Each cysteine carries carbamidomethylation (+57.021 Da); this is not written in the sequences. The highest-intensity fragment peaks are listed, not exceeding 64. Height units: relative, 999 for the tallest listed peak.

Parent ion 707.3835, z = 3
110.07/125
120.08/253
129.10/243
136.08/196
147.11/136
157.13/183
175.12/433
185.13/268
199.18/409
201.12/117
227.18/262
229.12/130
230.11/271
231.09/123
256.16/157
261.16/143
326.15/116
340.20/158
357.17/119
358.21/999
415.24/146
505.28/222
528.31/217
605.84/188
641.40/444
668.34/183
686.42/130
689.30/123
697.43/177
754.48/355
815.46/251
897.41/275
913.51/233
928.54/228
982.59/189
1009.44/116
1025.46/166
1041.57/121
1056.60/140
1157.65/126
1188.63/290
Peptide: SKQALIIIDIQNDYFPGGK
Confidence in the match: 0.95
Lower-ranked matches: SKQALILIDIQNDYFPGGK (confidence 0.05)
Leucine and isoleucine cannot be told apart here.
Mods: none; Molecular formula: C97H154N24O29; Monoisotopic mass: 2119.1314 Da; Backbone bonds with an ion: 11 of 18; Precursor neutral mass: 2119.129 Da
Peaks accounted for (best match):
y4: 358.21
b6: 641.40
b7: 754.48
y8: 897.41
int. AL: 185.13
immonium F: 120.08
y1-H2O: 129.10
y5: 505.28
b5: 528.31
immonium Y: 136.08
b9: 982.59
int. AL-CO: 157.13
y6: 668.34
y9: 1025.46
y4-H2O: 340.20
y3: 261.16
y1: 147.11
int. ID: 229.12
int. DIQ: 357.17
int. ID-CO: 201.12
Likely interfering peptide: LIFGAESPLLAAGR (2+), giving y1 175.12, b2 227.18, y7 697.43, y9 913.51, y11 1041.57, y12 1188.63

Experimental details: The sample: material: biological traces on historical clothing; extract: SDS-PAGE single band, trypsin digest. The digesting enzyme was trypsin. Acquisition instrument: Orbitrap Astral.